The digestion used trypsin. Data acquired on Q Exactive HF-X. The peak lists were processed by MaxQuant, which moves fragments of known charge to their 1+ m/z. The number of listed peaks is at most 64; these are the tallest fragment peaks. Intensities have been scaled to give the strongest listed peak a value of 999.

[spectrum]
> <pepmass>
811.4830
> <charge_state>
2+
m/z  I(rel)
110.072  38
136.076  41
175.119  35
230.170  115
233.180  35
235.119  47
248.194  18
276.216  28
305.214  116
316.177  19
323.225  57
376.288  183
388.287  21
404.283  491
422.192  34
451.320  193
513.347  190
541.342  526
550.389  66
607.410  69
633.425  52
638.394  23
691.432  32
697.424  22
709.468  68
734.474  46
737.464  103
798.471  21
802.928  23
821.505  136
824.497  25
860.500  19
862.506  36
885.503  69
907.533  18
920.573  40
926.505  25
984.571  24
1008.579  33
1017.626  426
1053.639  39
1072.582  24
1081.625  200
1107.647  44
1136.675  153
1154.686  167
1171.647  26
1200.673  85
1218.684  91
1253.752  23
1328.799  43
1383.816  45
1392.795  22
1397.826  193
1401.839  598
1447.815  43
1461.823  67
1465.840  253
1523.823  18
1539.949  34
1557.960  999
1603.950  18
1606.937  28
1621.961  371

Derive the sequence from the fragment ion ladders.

The neutral mass calculated from the precursor m/z 811.4830 and charge 2+ is 1620.951 Da.

y ladder, read from the C-terminal end, beginning with water plus a proton (19.018):
y1 451.320: +432.302 = K(+304.21)
y2 550.389: +99.069 = V
y3 697.424: +147.035 = M(+15.99)
y4 798.471: +101.047 = T
y5 885.503: +87.032 = S
y6 984.571: +99.068 = V
y7 1081.625: +97.054 = P
y8 1218.684: +137.059 = H
The last y ion falls 403.27 short of MH+, which corresponds to V with the terminal +304.21

b series from the N-terminal end, starting value H+ (1.007):
b1 404.283: +403.276 = V with the terminal +304.21
b2 541.342: +137.059 = H
b3 638.394: +97.052 = P
b4 737.464: +99.070 = V
b5 824.497: +87.033 = S
b7 1072.582: +248.085 = possibly M(+15.99) + T (order not shown)
b8 1171.647: +99.065 = V
Between the last b ion and the whole peptide (MH+ - H2O): 432.30 = K(+304.21)

The matched sequence, (+304.21)-VHPVSTM(+15.99)VK(+304.21), has a theoretical mass of 1620.952 Da.

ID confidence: high
Ions assigned: 541.342 = b2; 404.283 = b1; 1017.626 = y7-CH4SO; 1621.961 = parent; 1081.625 = y7; 451.320 = y1; 513.347 = a2; 376.288 = a1; 1154.686 = y8-CH4SO; 821.505 = y5-CH4SO; 305.214 = intact tag; 737.464 = b4; 1218.684 = y8; 1200.673 = y8-H2O; 885.503 = y5; 709.468 = a4; 550.389 = y2; 633.425 = y3-CH4SO; 734.474 = y4-CH4SO; 1107.647 = b8-CH4SO; 920.573 = y6-CH4SO; 110.072 = imm H; 1008.579 = b7-CH4SO; 1171.647 = b8; 824.497 = b5; 1072.582 = b7; 984.571 = y6; 638.394 = b3; 697.424 = y3; 798.471 = y4; 907.533 = b6-H2O